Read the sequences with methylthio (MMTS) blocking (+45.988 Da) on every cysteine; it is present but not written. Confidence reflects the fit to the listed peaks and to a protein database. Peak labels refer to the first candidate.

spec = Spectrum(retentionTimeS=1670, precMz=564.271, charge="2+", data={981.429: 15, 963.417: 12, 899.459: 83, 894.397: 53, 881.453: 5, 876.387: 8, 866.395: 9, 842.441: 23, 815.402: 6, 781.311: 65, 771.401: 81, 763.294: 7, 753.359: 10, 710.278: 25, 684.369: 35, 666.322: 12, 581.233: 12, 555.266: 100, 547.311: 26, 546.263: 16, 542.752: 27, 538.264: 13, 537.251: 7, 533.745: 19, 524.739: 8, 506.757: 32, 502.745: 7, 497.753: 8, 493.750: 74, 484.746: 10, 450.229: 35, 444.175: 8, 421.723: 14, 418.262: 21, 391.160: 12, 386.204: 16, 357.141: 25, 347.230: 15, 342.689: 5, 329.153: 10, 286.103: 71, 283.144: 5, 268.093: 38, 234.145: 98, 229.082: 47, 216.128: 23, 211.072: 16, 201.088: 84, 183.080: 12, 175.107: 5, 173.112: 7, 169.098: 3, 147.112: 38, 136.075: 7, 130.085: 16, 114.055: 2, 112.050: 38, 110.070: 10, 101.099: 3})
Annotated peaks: 147.112 (y1) | 234.145 (y2) | 347.230 (y3) | 418.262 (y4) | 547.311 (y5) | 684.369 (y6) | 342.689 (y6²⁺) | 771.401 (y7) | 386.204 (y7²⁺) | 842.441 (y8) | 421.723 (y8²⁺) | 899.459 (y9) | 450.229 (y9²⁺) | 493.750 (y10²⁺) | 229.082 (b2) | 286.103 (b3) | 357.141 (b4) | 444.175 (b5) | 581.233 (b6) | 710.278 (b7) | 781.311 (b8) | 391.160 (b8²⁺) | 894.397 (b9) | 981.429 (b10) | 130.085 (y1-NH3) | 881.453 (y9-H2O) | 484.746 (y10-H2O²⁺) | 211.072 (b2-H2O) | 268.093 (b3-H2O) | 763.294 (b8-H2O) | 876.387 (b9-H2O) | 963.417 (b10-H2O) | 114.055 (a1) | 201.088 (a2) | 555.266 (p-H2O²⁺) | 110.070 (H immonium)
Call: [+26.0157]-DSGASHEAISK (confidence 90%)
Modified residues: an acetaldehyde adduct on the N-terminus; Protein: F-BAR domain-containing protein (HPBE_LOCUS9834, A0A3P7ZEG5); Protein positions: 630-640; Precursor neutral mass: 1126.527 Da

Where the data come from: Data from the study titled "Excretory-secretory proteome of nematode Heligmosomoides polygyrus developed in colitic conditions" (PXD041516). Origin (species): Heligmosomoides polygyrus bakeri. Sample conditions: material: excretory-secretory products; time: L4 stage (6 days post infection). Protein cleavage by trypsin. Run on LTQ Orbitrap Elite.